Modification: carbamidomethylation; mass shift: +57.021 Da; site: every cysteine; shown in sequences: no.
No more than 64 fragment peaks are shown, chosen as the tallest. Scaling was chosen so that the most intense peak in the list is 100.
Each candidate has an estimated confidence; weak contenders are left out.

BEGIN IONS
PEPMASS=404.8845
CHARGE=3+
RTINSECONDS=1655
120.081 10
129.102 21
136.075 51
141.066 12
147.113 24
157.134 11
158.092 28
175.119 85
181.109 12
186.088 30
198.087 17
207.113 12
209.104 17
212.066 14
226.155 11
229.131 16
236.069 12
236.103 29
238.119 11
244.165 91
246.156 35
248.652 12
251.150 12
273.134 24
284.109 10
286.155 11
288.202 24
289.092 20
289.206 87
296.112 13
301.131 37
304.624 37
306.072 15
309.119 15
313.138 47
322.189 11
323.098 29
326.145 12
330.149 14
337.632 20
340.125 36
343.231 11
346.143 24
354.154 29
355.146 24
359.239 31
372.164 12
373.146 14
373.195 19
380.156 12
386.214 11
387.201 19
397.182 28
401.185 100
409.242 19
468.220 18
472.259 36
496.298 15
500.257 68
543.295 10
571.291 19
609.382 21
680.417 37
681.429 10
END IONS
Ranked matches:
* M(+15.99)VT(-18.01)AVANANVPK (0.80)
Precursor neutral mass: 1211.632 Da
Marked peaks:
- y1, 147.113
- y2, 244.165
- y3, 343.231
- b3, 330.149
- b4, 401.185
- b5, 500.257
- b6, 571.291
- y1-H2O, 129.102
- y2-H2O, 226.155
- a5, 472.259
- a6, 543.295

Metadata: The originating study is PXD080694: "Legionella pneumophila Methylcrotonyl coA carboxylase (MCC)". The study's record names Legionella pneumophila subsp. pneumophila and Legionella pneumophila subsp. pneumophila str. Philadelphia 1. StrepXT affinity purification, SDS-PAGE, gel band excision, digestion, LC-MS/MS on Orbitrap Exploris 240. Recorded for this sample: strain: Philadelphia 1 (ATCC 33152); extract: StrepXT affinity purification, SDS-PAGE gel band. Enzyme: trypsin. Acquisition was done on Orbitrap Exploris 240.